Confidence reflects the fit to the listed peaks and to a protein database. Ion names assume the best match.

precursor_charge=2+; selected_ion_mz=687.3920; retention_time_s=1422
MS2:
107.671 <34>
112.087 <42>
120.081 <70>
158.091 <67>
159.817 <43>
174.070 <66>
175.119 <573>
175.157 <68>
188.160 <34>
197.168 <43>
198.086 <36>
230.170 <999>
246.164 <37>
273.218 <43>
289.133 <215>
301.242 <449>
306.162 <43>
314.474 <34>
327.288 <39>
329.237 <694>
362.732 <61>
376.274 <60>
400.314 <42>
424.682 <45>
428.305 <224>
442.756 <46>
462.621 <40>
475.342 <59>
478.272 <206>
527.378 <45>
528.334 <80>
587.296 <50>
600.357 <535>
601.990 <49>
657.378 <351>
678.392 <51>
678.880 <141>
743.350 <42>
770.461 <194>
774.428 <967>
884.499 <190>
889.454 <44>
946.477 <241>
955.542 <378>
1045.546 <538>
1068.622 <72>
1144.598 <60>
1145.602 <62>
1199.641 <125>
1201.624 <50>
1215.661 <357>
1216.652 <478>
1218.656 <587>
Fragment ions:
imm(R-NH3)	112.09
y1-NH3	158.09
y1	175.12
intact tag	230.17
y2-NH3	289.13
a1	301.24
y2	306.16
b1	329.24
a2	400.31
b2	428.31
y5-NH3	587.30
b4	600.36
b5	657.38
prec-H2O++	678.39
prec-NH3++	678.88
b6	770.46
y7	774.43
b7	884.50
y8	889.45
y9	946.48
b8	955.54
y10	1045.55
b9	1068.62
Interpretation: [TMT6plex]-VVGDGINAIMR
Confidence in the match: 0.99
Error: -0.4 ppm
Share of listed intensity explained: 70%
Protein's organism: Qipengyuania flava

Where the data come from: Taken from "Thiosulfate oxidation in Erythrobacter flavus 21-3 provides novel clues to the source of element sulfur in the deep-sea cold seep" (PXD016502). The biological material was derived from Qipengyuania flava. Recorded for this sample: strain: 21-3; genome: CP032228; material: cells; genotype: wild type; medium: 2216E marine broth in artificial seawater. The proteins were cleaved with trypsin. The measurements used Q Exactive Plus as the mass spectrometer and HCD for fragmentation.